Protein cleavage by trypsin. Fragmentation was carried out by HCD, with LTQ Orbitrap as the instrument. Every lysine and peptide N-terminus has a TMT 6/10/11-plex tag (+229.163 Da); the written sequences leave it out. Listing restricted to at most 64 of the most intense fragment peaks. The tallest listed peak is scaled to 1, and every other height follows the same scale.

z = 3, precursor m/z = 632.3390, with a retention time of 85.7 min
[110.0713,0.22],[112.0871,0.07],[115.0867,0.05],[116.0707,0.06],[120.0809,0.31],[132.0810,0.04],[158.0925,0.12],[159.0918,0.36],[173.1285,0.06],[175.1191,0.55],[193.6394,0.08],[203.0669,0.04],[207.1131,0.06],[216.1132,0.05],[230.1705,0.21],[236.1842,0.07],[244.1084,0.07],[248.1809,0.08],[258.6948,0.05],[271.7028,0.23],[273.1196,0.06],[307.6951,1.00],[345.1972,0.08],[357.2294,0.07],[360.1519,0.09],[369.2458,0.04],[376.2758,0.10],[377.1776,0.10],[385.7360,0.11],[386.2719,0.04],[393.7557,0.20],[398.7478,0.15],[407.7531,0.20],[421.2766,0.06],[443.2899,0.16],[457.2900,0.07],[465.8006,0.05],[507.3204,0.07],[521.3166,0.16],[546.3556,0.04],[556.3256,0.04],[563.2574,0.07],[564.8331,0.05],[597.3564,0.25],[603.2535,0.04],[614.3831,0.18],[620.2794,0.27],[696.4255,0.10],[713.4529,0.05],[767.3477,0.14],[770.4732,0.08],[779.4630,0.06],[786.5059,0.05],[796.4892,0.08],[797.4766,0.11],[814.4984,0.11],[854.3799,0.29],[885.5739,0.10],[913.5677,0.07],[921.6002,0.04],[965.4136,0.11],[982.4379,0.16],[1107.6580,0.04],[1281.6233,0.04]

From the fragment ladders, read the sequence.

The precursor at m/z 632.3390 with charge 3+ has a neutral mass of 1893.995 Da.

y series (read from the C-terminus; start 19.018, water plus a proton):
y1 175.1191: +156.1013 = R
y3 377.1776: +202.0585 = a mass that would fit A + M, or C + V, or D + S
y4 563.2574: +186.0798 = W
y5 620.2794: +57.0220 = G
y6 767.3477: +147.0683 = F
y7 854.3799: +87.0322 = S
y8 982.4379: +128.0580 = Q
y? 1281.6233: +299.1854 = residues left unassigned
From the last y ion up to MH+: 613.38 = residues left unassigned

b fragments, read from the N-terminus, starting with one proton (1.007):
b1 386.2719: +385.2646 = R with the terminal +229.16
b3 614.3831: +228.1112 = a mass that would fit D + L/I, or E + V, or M + P
b4 713.4529: +99.0698 = V
b5 814.4984: +101.0455 = T
b6 913.5677: +99.0693 = V

The steps fix R(228.1112 Da)VTVQSFGW(202.0585 Da)R, where a mass stands for residues that they leave open.

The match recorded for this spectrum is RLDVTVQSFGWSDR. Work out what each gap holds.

228.1112 = LD (calculated 228.111)
202.0585 = SD (calculated 202.059)
Calculated mass 1893.990 Da; observed 1893.995 Da.

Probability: 99%
Peak assignments:
112.0871,imm R-NH3
120.0809,imm F
158.0925,y1-NH3
159.0918,imm W
175.1191,y1
193.6394,b1++
203.0669,int SD
216.1132,int GW-CO
230.1705,intact tag
244.1084,int GW
273.1196,y2-NH3
307.6951,b3++
357.2294,b4++
360.1519,y3-NH3
377.1776,y3
386.2719,b1
398.7478,b5-H2O++
407.7531,b5++
457.2900,b6++
521.3166,b7++
563.2574,y4
564.8331,b8++
597.3564,b3-NH3
603.2535,y5-NH3
614.3831,b3
620.2794,y5
696.4255,b4-NH3
713.4529,b4
767.3477,y6
786.5059,a5
796.4892,b5-H2O
797.4766,b5-NH3
814.4984,b5
854.3799,y7
885.5739,a6
913.5677,b6
965.4136,y8-NH3
982.4379,y8
1281.6233,y11